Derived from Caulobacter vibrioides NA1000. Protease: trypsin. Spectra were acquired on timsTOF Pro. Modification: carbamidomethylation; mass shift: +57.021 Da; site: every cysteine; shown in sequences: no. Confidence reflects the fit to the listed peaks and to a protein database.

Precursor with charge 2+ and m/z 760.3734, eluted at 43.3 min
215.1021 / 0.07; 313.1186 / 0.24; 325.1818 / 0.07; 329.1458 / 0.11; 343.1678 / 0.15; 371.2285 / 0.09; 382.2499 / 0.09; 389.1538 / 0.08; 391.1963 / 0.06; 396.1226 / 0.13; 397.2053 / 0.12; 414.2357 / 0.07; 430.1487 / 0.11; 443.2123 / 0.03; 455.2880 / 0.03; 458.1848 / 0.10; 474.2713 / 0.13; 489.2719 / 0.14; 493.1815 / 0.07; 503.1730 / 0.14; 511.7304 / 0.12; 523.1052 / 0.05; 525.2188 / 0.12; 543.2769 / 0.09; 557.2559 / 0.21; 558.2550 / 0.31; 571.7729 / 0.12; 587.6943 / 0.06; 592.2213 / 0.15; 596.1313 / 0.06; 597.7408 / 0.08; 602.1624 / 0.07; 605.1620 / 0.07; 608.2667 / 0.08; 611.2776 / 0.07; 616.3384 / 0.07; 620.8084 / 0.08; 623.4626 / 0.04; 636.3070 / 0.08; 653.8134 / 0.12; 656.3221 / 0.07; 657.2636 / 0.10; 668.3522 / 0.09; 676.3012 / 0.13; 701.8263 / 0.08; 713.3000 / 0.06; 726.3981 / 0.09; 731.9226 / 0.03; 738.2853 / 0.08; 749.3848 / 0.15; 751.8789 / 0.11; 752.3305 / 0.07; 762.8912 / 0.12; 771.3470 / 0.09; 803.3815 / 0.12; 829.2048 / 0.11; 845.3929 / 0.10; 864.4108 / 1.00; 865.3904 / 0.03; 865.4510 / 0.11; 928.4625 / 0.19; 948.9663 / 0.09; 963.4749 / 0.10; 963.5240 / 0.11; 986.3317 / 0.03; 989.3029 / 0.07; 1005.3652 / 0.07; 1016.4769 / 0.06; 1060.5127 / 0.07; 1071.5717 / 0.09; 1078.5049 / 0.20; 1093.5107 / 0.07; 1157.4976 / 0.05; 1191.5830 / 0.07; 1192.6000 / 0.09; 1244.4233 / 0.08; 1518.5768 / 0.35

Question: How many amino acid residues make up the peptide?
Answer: 13 residues.

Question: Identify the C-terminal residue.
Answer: Residue: arginine (R).

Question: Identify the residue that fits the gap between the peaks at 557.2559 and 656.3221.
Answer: Gap 99.0662: valine (V), residue mass 99.0684.

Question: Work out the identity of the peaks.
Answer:
ion	m/z
b3	329.1458
internal-DLDV	443.2123
internal-NDLD	458.1848
y4	474.2713
b5	557.2559
y11²⁺	653.8134
b6	656.3221
y12-H2O²⁺	701.8263
y6	749.3848
b7	771.3470
y7	864.4108
y8	963.4749
y9-H2O	1060.5127
y9	1078.5049
y10	1191.5830

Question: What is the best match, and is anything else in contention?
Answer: VNDLDVDFQDLAR, confident, 99%